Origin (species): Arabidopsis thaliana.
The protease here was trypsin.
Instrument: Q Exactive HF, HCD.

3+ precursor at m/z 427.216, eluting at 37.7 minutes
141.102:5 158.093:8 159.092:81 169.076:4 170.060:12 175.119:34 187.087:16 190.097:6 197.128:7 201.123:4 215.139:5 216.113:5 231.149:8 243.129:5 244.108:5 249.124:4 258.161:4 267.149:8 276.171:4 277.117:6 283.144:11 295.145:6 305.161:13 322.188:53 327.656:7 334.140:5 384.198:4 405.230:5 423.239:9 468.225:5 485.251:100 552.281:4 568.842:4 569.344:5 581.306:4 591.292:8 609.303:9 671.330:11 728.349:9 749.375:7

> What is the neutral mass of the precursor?
Taking the proton mass 1.00728 off the m/z and then multiplying by 3 gives 1278.626 Da.

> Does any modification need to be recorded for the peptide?
No reportable modification.

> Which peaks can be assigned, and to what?
175.119 y1+ +R, 322.188 y2+ +F, 485.251 y3+ +Y, 243.129 y3++, 671.330 y4+ +W, 728.349 y5+ +G, 276.171 b2+ +KF, 423.239 b3+ +F, 552.281 b4+ +E, 609.303 b5+ +G, 158.093 y1-NH3+, 468.225 y3-NH3+, 327.656 y4-NH3++, 258.161 b2-H2O+, 405.230 b3-H2O+, 591.292 b5-H2O+, 581.306 a5+, 216.113 internal-GW-CO, 244.108 internal-GW, 249.124 internal-FE-CO, 267.149 internal-FF-CO, 277.117 internal-FE, 295.145 internal-FF, 334.140 internal-FEG, 159.092 imm W

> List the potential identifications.
KFFEGWYFR [high, 99%]

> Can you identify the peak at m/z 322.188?
m/z 322.188: y2+, the last 2 residues (FR), charge 1+.

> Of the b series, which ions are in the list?
b2, b3, b4 and b5.

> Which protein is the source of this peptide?
Tocopherol cyclase, chloroplastic (VTE1, Q94FY7), residues 90 to 98; the same sequence is also encoded elsewhere (other genes: 1).